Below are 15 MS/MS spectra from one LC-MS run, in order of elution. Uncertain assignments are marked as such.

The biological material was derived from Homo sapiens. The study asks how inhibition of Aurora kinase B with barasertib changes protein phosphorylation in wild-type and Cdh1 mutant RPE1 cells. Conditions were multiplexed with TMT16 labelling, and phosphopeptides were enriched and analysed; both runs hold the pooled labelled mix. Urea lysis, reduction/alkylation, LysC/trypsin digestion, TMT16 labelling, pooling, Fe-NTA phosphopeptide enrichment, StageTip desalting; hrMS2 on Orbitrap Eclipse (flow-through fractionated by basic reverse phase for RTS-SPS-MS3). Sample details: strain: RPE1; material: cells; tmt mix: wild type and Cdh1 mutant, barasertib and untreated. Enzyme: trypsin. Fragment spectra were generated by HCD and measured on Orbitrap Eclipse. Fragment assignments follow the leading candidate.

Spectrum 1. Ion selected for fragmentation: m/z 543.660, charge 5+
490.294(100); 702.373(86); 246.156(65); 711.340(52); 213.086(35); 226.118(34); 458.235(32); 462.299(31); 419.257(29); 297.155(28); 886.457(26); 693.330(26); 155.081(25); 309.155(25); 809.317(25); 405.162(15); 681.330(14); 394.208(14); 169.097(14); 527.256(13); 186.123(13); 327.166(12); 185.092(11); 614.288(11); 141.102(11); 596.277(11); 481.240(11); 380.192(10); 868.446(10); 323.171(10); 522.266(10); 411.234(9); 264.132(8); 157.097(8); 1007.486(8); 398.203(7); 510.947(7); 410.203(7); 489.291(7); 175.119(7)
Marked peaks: y(1) = 175.119, y(2) = 246.156, y(4) = 458.235, y(7) = 809.317, y(7)++ = 405.162, b(2) = 419.257, b(3) = 490.294, b(5) = 702.373, b(7) = 886.457, y(5)-H3PO4 = 527.256, y(5)-H3PO4++ = 264.132, y(6)-H3PO4 = 614.288, y(7)-H3PO4 = 711.340, y(10)-H3PO4 = 1007.486, b(7)-H2O = 868.446, a(3) = 462.299, internal AP-CO = 141.102, internal PG = 155.081, internal PS-CO = 157.097, internal AP = 169.097, internal PS = 185.092, internal PD = 213.086, internal QP = 226.118, internal PAQ = 297.155, internal PGAP = 323.171, internal PGAT = 327.166, internal PAQP = 394.208, internal PGATA = 398.203, internal PSPGA = 410.203, internal PAQPS = 481.240, internal PGAPAQ = 522.266
Best hit: (+304.21)-GGAPDPSPGATATPGAPAQPSS(+79.97)PDAR (prob. 90%)
Modifications: a TMTpro tag on the N-terminus and phosphorylation on S22 | Formula: C105[13C]7H178N31[15N]2O43P | Backbone bonds with an ion: 8 of 25 | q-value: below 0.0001 | Organism: Homo sapiens | Order taken from the database: G1-G2, P4-D5, P6-S7, P8-Q19, P20-S22, P23-D24

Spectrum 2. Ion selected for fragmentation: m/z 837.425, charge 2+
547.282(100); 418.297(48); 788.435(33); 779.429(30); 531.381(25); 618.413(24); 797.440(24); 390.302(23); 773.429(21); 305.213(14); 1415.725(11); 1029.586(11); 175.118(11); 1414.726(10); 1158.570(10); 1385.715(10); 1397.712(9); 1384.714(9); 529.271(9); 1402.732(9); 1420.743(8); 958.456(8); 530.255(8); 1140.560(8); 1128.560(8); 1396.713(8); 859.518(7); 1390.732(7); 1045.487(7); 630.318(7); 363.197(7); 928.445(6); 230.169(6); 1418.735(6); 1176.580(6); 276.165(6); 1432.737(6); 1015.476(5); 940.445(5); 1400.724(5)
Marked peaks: y(1) = 175.118, y(2) = 276.165, y(3) = 363.197, y(5) = 547.282, b(1) = 418.297, b(2) = 531.381, b(3) = 618.413, b(6) = 859.518, y(5)-H2O = 529.271, y(5)-NH3 = 530.255, y(6)-H3PO4 = 630.318, y(10)-H3PO4 = 958.456, y(11)-H3PO4 = 1045.487, y(12)-H3PO4 = 1158.570, b(8)-H3PO4 = 1029.586, a(1) = 390.302, parent-H3PO4++ = 788.435, tag ion = 305.213
Best hit: (+304.21)-IISPGSST(+79.97)PSSTR (prob. 95%)
Modifications: a TMTpro tag on the N-terminus and phosphorylation on T8 | Formula: C61[13C]7H118N17[15N]2O27P | Backbone bonds with an ion: 8 of 12 | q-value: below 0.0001 | Organism: Homo sapiens | Order taken from the database: P4-S6, S7-T8, P9-S10

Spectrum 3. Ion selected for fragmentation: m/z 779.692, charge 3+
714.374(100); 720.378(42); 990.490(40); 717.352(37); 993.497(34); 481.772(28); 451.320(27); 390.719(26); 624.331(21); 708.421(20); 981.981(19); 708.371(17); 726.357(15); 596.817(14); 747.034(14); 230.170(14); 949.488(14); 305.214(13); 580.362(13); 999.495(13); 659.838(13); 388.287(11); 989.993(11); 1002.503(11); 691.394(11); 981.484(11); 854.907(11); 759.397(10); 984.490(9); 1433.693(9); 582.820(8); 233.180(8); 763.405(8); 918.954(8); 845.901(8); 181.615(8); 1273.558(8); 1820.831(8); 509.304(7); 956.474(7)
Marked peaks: y(1) = 451.320, y(2) = 580.362, y(3) = 708.421, b(2) = 509.304, b(3) = 624.331, b(4)++ = 390.719, y(3)-NH3 = 691.394, y(6)-H3PO4 = 949.488, b(4)-NH3 = 763.405, b(6)-H3PO4++ = 481.772, b(8)-H3PO4++ = 596.817, parent-H3PO4+++ = 747.034, tag ion = 305.214
Best hit: (+304.21)-GFDRLS(+79.97)TEGS(+79.97)DQEK(+304.21) (prob. 95%)
Modifications: a TMTpro tag on the N-terminus, phosphorylation on S6, phosphorylation on S10 and a TMTpro tag on K14 | Formula: C80[13C]14H153N21[15N]4O39P2 | Backbone bonds with an ion: 6 of 13 | Organism: Homo sapiens | Order taken from the database: G1-F2, L5-D11

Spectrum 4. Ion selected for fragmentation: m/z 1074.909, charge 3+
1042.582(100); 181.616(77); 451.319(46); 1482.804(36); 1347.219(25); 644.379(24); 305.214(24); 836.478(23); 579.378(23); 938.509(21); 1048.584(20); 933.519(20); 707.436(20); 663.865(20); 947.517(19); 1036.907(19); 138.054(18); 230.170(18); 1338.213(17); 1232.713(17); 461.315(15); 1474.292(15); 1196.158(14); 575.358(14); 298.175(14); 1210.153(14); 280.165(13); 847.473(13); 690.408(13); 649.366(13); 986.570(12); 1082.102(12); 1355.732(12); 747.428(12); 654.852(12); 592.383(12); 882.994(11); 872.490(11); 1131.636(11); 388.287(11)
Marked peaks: y(1) = 451.319, y(2) = 579.378, y(3) = 707.436, y(4) = 836.478, y(8) = 1232.713, b(1) = 461.315, b(2) = 575.358, y(3)-NH3 = 690.408, b(3)-H2O = 644.379, b(5)-H2O = 872.490, internal PSL-H2O = 280.165, internal PSL = 298.175, tag ion = 305.214
Best hit: (+304.21)-RNSVERPAEPVAGAAT(+79.97)PSLVEQQK(+304.21) (prob. 70%) or (+304.21)-RNS(+79.97)VERPAEPVAGAATPSLVEQQK(+304.21) (prob. 20%)
Positional isomers that this scan does not fully resolve.
Organism: Homo sapiens

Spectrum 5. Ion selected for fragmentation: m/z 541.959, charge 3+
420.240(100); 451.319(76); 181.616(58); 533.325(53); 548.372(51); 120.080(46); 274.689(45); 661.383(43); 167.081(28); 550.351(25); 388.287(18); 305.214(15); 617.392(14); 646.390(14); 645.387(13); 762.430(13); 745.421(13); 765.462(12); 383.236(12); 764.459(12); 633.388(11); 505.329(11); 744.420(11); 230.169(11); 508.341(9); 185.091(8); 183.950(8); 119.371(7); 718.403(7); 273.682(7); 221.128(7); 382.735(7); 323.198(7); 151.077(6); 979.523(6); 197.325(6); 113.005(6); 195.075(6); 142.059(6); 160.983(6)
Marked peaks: y(1) = 451.319, y(2) = 548.372, y(2)++ = 274.689, b(1) = 420.240, b(2) = 533.325, b(3) = 661.383, b(4) = 762.430, y(3)-H3PO4 = 617.392, y(4)-H3PO4 = 764.459, y(4)-H3PO4++ = 382.735, b(4)-H2O = 744.420, a(2) = 505.329, a(3) = 633.388, imm(F) = 120.080, tag ion = 305.214
Best hit: (+304.21)-DLQTFS(+79.97)PK(+304.21) (prob. 99%)
Modifications: a TMTpro tag on the N-terminus, phosphorylation on S6 and a TMTpro tag on K8 | Formula: C58[13C]14H117N12[15N]4O23P | Backbone bonds with an ion: 6 of 7 | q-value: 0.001 | Organism: Homo sapiens | Order taken from the database: F5-S6

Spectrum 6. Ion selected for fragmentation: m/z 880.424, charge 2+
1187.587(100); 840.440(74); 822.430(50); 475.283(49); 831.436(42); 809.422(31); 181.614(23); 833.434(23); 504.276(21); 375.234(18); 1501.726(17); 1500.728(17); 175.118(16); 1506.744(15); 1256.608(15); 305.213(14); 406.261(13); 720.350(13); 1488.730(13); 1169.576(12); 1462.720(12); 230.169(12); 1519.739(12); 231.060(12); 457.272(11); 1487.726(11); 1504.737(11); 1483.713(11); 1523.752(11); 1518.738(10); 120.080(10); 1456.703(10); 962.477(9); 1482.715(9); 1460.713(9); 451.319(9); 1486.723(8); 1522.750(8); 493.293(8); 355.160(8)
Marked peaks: y(1) = 175.118, y(3) = 375.234, y(4) = 504.276, y(6) = 720.350, y(7) = 833.434, y(8) = 962.477, y(10) = 1187.587, b(1) = 406.261, y(10)-H2O = 1169.576, y(11)-H3PO4 = 1256.608, b(2)-H3PO4 = 475.283, parent-H3PO4++ = 831.436, internal PQE = 355.160, tag ion = 305.213
Best hit: (+304.21)-TS(+79.97)PQELSEELSR (prob. 99%)
Modifications: a TMTpro tag on the N-terminus and phosphorylation on S2 | Formula: C64[13C]7H120N17[15N]2O30P | Backbone bonds with an ion: 8 of 11 | Organism: Homo sapiens | Order taken from the database: P3-Q4, S7-E8, L10-S11

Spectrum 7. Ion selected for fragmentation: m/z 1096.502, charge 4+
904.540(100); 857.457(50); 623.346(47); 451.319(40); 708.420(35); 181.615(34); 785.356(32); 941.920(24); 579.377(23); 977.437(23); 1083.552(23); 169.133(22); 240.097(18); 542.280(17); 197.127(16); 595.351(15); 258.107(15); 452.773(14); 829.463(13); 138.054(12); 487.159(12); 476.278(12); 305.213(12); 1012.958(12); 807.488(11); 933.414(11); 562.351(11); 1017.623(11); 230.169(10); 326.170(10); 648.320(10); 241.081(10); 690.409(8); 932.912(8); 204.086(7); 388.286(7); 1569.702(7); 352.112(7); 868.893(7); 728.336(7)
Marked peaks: y(1) = 451.319, y(2) = 579.377, y(3) = 708.420, y(4) = 807.488, y(5) = 904.540, y(5)++ = 452.773, y(6) = 1017.623, b(2) = 476.278, b(3) = 623.346, b(5) = 857.457, b(7) = 1083.552, b(7)++ = 542.280, b(9)++ = 648.320, b(10)++ = 728.336, b(11) = 1569.702, b(11)++ = 785.356, b(14)++ = 941.920, b(15)++ = 977.437, b(16)++ = 1012.958, y(2)-NH3 = 562.351, y(3)-H2O = 690.409, b(13)-NH3++ = 868.893, b(14)-H2O++ = 932.912, b(14)-NH3++ = 933.414, a(3) = 595.351, a(5) = 829.463, internal PV-CO = 169.133, internal PV = 197.127, internal EQ-H2O = 240.097, internal EQ = 258.107, internal PVE = 326.170, internal PDC(+57.02)N = 487.159, tag ion = 305.213
Best hit: (+304.21)-NGFPHPEPDC(+57.02)NPSEAASEESNS(+79.97)EIEQEIPVEQK(+304.21) (prob. 35%) or (+304.21)-NGFPHPEPDC(+57.02)NPSEAASEES(+79.97)NSEIEQEIPVEQK(+304.21) (prob. 35%) or (+304.21)-NGFPHPEPDC(+57.02)NPSEAAS(+79.97)EESNSEIEQEIPVEQK(+304.21) (prob. 25%)
Positional isomers that this scan does not fully resolve.
Organism: Homo sapiens

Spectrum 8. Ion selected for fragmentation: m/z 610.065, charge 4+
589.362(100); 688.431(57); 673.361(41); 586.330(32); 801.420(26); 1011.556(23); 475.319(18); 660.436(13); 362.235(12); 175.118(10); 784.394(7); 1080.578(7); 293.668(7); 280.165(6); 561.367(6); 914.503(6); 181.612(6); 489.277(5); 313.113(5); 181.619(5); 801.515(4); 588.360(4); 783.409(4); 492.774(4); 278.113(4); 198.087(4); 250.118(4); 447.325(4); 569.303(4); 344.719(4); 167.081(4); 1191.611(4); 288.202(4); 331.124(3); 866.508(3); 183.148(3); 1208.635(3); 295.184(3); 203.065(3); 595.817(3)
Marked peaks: y(1) = 175.118, y(2) = 288.202, y(4) = 489.277, y(5) = 586.330, y(5)++ = 293.668, y(6) = 673.361, y(7) = 801.420, y(8) = 914.503, y(9) = 1011.556, b(1) = 362.235, b(2) = 475.319, b(3) = 589.362, b(4) = 688.431, b(5) = 801.515, y(5)-NH3 = 569.303, y(7)-H2O = 783.409, y(7)-NH3 = 784.394, y(10)-H3PO4 = 1080.578, y(11)-H3PO4 = 1208.635, a(2) = 447.325, a(3) = 561.367, a(4) = 660.436, internal SD = 203.065, internal SDQ-H2O = 313.113, internal SDQ = 331.124
Best hit: (+304.21)-GLNVIGASDQS(+79.97)PLQSPSNLR (prob. 90%) or (+304.21)-GLNVIGAS(+79.97)DQSPLQSPSNLR (prob. 10%)
Positional isomers that this scan does not fully resolve.
Modifications: a TMTpro tag on the N-terminus and phosphorylation on S11 | Formula: C94[13C]7H171N28[15N]2O37P | Backbone bonds with an ion: 13 of 19 | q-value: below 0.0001 | Organism: Homo sapiens | Order taken from the database: G6-S11, S17-N18

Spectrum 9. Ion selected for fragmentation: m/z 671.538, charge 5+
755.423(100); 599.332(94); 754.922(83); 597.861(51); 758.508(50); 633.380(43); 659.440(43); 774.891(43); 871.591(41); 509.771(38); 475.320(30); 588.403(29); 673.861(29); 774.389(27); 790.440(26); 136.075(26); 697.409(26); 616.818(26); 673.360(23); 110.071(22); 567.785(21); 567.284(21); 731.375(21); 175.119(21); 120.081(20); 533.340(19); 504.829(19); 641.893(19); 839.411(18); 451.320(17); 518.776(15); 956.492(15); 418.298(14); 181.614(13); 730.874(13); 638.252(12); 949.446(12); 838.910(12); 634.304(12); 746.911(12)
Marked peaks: y(1) = 175.119, y(5) = 599.332, b(1) = 418.298, b(2) = 475.320, b(3) = 588.403, b(4) = 659.440, b(5) = 758.508, b(6) = 871.591, b(7)++ = 504.829, b(8)++ = 533.340, b(9)++ = 597.861, b(10)++ = 633.380, b(11)++ = 697.409, b(12)++ = 754.922, b(13)++ = 790.440, y(9)-H3PO4++ = 509.771, y(10)-H3PO4++ = 567.284, y(11)-H3PO4++ = 616.818, y(12)-H3PO4++ = 673.360, y(13)-H3PO4++ = 730.874, y(14)-H3PO4++ = 774.389, y(15)-H3PO4++ = 838.910, imm(H) = 110.071, y(10)-H3PO4++ 13C = 567.785, y(12)-H3PO4++ 13C = 673.861, y(13)-H3PO4++ 13C = 731.375, b(12)++ 13C = 755.423, y(14)-H3PO4++ 13C = 774.891, y(15)-H3PO4++ 13C = 839.411
Best hit: (+304.21)-LGIAVIHGEAQDAESDLVDGRHS(+79.97)PPMVR (prob. 99%)
Modifications: a TMTpro tag on the N-terminus and phosphorylation on S23 | Formula: C134[13C]7H231N40[15N]2O48PS | Backbone bonds with an ion: 15 of 27 | Organism: Homo sapiens | Order taken from the database: E14-S23, P24-V27

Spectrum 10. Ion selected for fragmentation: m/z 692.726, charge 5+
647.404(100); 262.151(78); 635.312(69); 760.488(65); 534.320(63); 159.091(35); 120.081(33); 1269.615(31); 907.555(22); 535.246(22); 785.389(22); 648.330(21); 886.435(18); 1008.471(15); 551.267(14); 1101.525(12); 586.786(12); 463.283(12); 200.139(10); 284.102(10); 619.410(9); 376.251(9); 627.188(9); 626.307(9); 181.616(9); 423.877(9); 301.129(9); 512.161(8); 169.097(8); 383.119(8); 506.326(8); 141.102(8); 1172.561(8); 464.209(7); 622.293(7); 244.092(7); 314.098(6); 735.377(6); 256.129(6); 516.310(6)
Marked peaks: y(2) = 262.151, y(4) = 464.209, y(5) = 535.246, y(6) = 648.330, y(7) = 785.389, y(8) = 886.435, y(10) = 1101.525, y(10)++ = 551.267, y(11) = 1172.561, y(11)++ = 586.786, y(12) = 1269.615, y(12)++ = 635.312, y(12)+++ = 423.877, b(1) = 376.251, b(2) = 463.283, b(3) = 534.320, b(4) = 647.404, b(5) = 760.488, b(6) = 907.555, y(12)-H2O++ = 626.307, b(3)-H2O = 516.310, a(3) = 506.326, a(4) = 619.410, internal PA-CO = 141.102, internal PA = 169.097, internal DQ = 244.092, internal PAS = 256.129, internal WN = 301.129, internal PASQTH = 622.293, imm(F) = 120.081, imm(W) = 159.091
Best hit: (+304.21)-ASALLFSS(+79.97)DEEDQWNIPASQTHLASDSR (prob. 55%) or (+304.21)-ASALLFS(+79.97)SDEEDQWNIPASQTHLASDSR (prob. 45%)
Positional isomers that this scan does not fully resolve.

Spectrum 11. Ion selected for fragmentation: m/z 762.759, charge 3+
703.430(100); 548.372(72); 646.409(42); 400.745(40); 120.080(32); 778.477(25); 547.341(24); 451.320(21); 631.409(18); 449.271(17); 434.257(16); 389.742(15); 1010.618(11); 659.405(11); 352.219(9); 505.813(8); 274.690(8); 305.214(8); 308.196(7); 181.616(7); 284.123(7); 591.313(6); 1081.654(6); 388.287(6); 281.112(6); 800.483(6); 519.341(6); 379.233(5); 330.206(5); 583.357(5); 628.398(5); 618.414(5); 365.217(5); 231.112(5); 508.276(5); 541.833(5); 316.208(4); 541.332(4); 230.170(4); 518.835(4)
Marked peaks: y(1) = 451.320, y(2) = 548.372, y(2)++ = 274.690, b(1) = 434.257, b(2) = 547.341, b(3) = 646.409, b(4) = 703.430, b(5) = 800.483, b(7) = 1010.618, b(8) = 1081.654, y(3)-H3PO4 = 631.409, y(3)-H3PO4++ = 316.208, y(4)-H3PO4 = 778.477, y(4)-H3PO4++ = 389.742, b(3)-H2O = 628.398, a(2) = 519.341, a(3) = 618.414, internal PPL = 308.196, internal GPPL = 365.217, internal PPLA = 379.233, internal PPLAE = 508.276, imm(F) = 120.080, tag ion = 305.214
Best hit: (+304.21)-ELVGPPLAETVFT(+79.97)PK(+304.21) (prob. 99%)
Modifications: a TMTpro tag on the N-terminus, phosphorylation on T13 and a TMTpro tag on K15 | Formula: C91[13C]14H171N18[15N]4O31P | Backbone bonds with an ion: 9 of 14 | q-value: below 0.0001 | Organism: Homo sapiens | Order taken from the database: P6-L7, E9-T13

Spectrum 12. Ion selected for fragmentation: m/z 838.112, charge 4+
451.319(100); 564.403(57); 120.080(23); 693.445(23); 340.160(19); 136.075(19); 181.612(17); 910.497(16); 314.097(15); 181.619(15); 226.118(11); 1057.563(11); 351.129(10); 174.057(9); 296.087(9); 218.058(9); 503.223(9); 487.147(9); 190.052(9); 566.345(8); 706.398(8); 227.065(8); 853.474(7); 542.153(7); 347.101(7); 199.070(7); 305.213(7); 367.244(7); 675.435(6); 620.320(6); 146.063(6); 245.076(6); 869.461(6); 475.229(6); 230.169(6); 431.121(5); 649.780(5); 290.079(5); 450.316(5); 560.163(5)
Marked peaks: y(1) = 451.319, y(2) = 564.403, y(3) = 693.445, y(4) = 853.474, y(5) = 910.497, y(6) = 1057.563, b(1) = 174.057, y(3)-H2O = 675.435, b(4)-H2O = 487.147, a(1) = 146.063, internal GC(+57.02) = 218.058, internal PQ = 226.118, internal ED-H2O = 227.065, internal ED = 245.076, internal C(+57.02)E = 290.079, internal PQN = 340.160, internal GC(+57.02)E = 347.101, internal PLR = 367.244, internal PQNY = 503.223, internal PLRPQN = 706.398, imm(F) = 120.080, imm(Y) = 136.075, tag ion = 305.213
Best hit: (+42.01)-MEDSM(+15.99)DMDMS(+79.97)PLRPQNYLFGC(+57.02)ELK(+304.21) (prob. 30%) or (+42.01)-MEDS(+79.97)MDM(+15.99)DMSPLRPQNYLFGC(+57.02)ELK(+304.21) (prob. 20%) or (+42.01)-MEDS(+79.97)MDMDM(+15.99)SPLRPQNYLFGC(+57.02)ELK(+304.21) (prob. 20%) or (+42.01)-MEDS(+79.97)M(+15.99)DMDMSPLRPQNYLFGC(+57.02)ELK(+304.21) (prob. 15%)
Positional isomers that this scan does not fully resolve.
Organism: Homo sapiens

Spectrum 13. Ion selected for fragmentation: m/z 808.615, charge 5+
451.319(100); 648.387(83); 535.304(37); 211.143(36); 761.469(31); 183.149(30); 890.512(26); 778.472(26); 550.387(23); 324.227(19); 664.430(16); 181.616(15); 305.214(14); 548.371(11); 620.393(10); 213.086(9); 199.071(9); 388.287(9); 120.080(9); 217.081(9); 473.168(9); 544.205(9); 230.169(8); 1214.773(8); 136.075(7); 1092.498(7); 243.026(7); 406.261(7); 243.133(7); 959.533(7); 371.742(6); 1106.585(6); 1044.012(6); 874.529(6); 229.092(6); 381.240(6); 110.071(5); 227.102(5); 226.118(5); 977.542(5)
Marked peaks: y(1) = 451.319, y(2) = 550.387, y(3) = 664.430, y(4) = 778.472, y(8) = 1214.773, b(1) = 406.261, b(2) = 535.304, b(3) = 648.387, b(4) = 761.469, b(5) = 890.512, b(6) = 977.542, b(7) = 1106.585, y(5)-NH3 = 874.529, b(6)-H2O = 959.533, a(3) = 620.393, internal PL-CO = 183.149, internal ES-H2O = 199.071, internal PL = 211.143, internal PD = 213.086, internal ES = 217.081, internal NN = 229.092, internal EL = 243.133, internal PLL = 324.227, internal PDME = 473.168, internal PDMEA = 544.205, imm(H) = 110.071, imm(Y) = 136.075, tag ion = 305.214
Best hit: (+304.21)-TELLESEQGS(+79.97)PNVHNYPDMEAVPLLLNNVK(+304.21) (prob. 80%) or (+304.21)-TELLESEQGSPNVHNY(+79.97)PDMEAVPLLLNNVK(+304.21) (prob. 5%)
Positional isomers that this scan does not fully resolve.
Organism: Homo sapiens

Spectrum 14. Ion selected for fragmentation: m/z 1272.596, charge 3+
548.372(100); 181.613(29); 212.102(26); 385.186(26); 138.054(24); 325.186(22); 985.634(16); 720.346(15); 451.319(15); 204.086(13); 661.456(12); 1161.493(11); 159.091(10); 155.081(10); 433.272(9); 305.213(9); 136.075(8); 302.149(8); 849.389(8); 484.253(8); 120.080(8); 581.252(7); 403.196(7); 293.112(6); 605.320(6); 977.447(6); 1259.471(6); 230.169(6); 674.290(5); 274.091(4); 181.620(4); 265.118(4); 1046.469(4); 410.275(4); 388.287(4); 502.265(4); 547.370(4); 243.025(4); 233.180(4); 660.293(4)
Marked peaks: y(1) = 451.319, y(2) = 548.372, y(3) = 661.456, y(6) = 985.634, b(1) = 433.272, b(3) = 605.320, b(4) = 720.346, b(5) = 849.389, b(6) = 977.447, b(8) = 1259.471, b(7)-H3PO4 = 1046.469, b(8)-H3PO4 = 1161.493, internal PG = 155.081, internal PN = 212.102, internal YE-CO = 265.118, internal YE = 293.112, internal PGF = 302.149, internal PNL = 325.186, internal PGFT = 403.196, internal PGFTV = 502.265, imm(F) = 120.080, imm(Y) = 136.075, imm(W) = 159.091, tag ion = 305.213
Best hit: (+304.21)-QGDDEQS(+79.97)DWFYEGEC(+57.02)VPGFTVPNLLPK(+304.21) (prob. 90%)
Modifications: a TMTpro tag on the N-terminus, phosphorylation on S7, carbamidomethylation on C15 and a TMTpro tag on K27 | Formula: C156[13C]14H250N35[15N]4O56PS | Backbone bonds with an ion: 10 of 26 | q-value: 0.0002 | Organism: Homo sapiens | Order taken from the database: G2-D3, S7-D8, W9-V21, P22-L24

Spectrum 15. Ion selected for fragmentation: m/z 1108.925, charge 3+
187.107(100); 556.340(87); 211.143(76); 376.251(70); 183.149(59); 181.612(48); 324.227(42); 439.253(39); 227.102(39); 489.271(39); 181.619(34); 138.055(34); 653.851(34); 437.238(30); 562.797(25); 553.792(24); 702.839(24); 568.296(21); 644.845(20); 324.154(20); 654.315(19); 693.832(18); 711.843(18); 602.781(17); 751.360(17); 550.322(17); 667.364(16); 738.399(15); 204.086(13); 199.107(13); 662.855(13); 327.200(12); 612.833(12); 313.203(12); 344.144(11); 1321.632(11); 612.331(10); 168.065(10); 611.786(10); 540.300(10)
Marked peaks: y(7)++ = 611.786, y(8) = 1321.632, y(9)++ = 711.843, y(7)-H2O++ = 602.781, y(9)-H2O++ = 702.839
Best hit: (+304.21)-GK(+304.21)S(+79.97)QMK(+304.21)HLTVQM(+15.99)M(+15.99)AYDK(+304.21) (prob. 25%) or (+304.21)-GK(+304.21)SQMK(+304.21)HLT(+79.97)VQM(+15.99)M(+15.99)AYDK(+304.21) (prob. 15%) or (+304.21)-GK(+304.21)SQMK(+304.21)HLTVQM(+15.99)M(+15.99)AY(+79.97)DK(+304.21) (prob. 5%) or (+304.21)-GK(+304.21)S(+79.97)QM(+15.99)K(+304.21)HLTVQMM(+15.99)AYDK(+304.21) (prob. 5%)
Positional isomers that this scan does not fully resolve.